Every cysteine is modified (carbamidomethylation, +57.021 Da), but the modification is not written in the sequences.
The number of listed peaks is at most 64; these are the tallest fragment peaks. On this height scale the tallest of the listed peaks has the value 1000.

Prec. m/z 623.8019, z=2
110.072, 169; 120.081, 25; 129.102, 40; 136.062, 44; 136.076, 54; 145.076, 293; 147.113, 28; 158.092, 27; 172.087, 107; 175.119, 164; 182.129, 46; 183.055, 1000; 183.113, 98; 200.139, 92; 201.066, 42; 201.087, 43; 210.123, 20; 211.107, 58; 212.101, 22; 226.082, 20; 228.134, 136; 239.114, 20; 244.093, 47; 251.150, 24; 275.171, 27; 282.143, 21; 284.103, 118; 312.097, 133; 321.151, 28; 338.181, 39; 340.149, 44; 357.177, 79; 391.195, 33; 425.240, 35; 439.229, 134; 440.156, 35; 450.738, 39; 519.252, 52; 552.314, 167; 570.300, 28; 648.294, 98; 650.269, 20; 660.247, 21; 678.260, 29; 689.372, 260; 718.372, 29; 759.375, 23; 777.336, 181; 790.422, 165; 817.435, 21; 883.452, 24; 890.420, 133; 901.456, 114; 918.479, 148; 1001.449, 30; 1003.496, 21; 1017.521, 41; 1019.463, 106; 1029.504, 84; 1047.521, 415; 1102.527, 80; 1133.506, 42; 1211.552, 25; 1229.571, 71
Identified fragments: y(1)-NH3 at 158.092, y(1) at 175.119, a(2) at 200.139, b(2)-H2O at 210.123, b(2)-NH3 at 211.107, b(2) at 228.134, b(3)-NH3 at 340.149, b(3) at 357.177, y(3) at 391.195, y(4) at 519.252, y(5) at 648.294, y(6) at 777.336, y(7) at 890.420, y(8)-H2O at 1001.449, y(8) at 1019.463, y(9) at 1133.506
Top hit: LNELEEQSER (prob. 99%)
Precursor error: +4.4 ppm
Bonds covered: 8 of 9
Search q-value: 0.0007
Protein match: Kinesin-like protein KIF21A isoform X1 (LOC118270109, A0A9R0EY59)
Protein positions: 945-954
Species: Spodoptera frugiperda
Precursor neutral mass: 1245.589 Da

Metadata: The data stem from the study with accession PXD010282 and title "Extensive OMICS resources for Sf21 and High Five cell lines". Species listed for the study: Spodoptera frugiperda and Trichoplusia ni. Conditions of this sample: strain: Sf21; material: cells; extract: tryptic peptides, high pH reversed-phase prefractionated; method: MaxQuant Andromeda peak list, HCD FTMS. Proteolytic enzyme: trypsin. Multiply charged fragments may be listed at their singly charged m/z, since the data were charge-deconvoluted.